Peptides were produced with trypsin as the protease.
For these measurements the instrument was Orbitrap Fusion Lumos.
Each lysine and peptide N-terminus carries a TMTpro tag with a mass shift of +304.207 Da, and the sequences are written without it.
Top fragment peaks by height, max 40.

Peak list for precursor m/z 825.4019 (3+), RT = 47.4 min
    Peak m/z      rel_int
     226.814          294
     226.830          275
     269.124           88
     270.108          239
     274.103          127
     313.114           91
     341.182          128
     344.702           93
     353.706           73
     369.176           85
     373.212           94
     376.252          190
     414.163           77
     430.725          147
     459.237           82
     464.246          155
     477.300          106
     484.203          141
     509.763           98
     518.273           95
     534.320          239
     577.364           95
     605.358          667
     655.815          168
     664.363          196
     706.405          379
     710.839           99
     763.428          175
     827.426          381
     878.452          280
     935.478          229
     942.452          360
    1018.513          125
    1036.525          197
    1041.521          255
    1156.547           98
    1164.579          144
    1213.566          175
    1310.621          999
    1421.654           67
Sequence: ATGATGDGTQPGDVDYTVSTTR
Probability: 99%
Close rivals: none
Modified residues: only the fixed ones
Elemental formula: C96[13C]7H165N27[15N]2O41
Monoisotopic mass: 2473.1893 Da
Error: -2.2 ppm
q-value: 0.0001
Neutral mass: 2473.184 Da
Residues whose order the peaks leave open: T17-V18, S19-R22
Assignments: y_4 = 464.246, y_6 = 664.363, y_7 = 827.426, y_8 = 942.452, y_9 = 1041.521, y_10 = 1156.547, y_11 = 1213.566, y_12 = 1310.621, y_12++ = 655.815, b_1 = 376.252, b_2 = 477.300, b_3 = 534.320, b_4 = 605.358, b_5 = 706.405, b_6 = 763.428, b_7 = 878.452, b_8 = 935.478, b_9 = 1036.525, b_10 = 1164.579, y_13-NH3 = 1421.654, y_13-H2O++ = 710.839, b_9-H2O = 1018.513, a_4 = 577.364, int(PGD) = 270.108, int(TGD) = 274.103, int(PGDV) = 369.176, int(PGDVD) = 484.203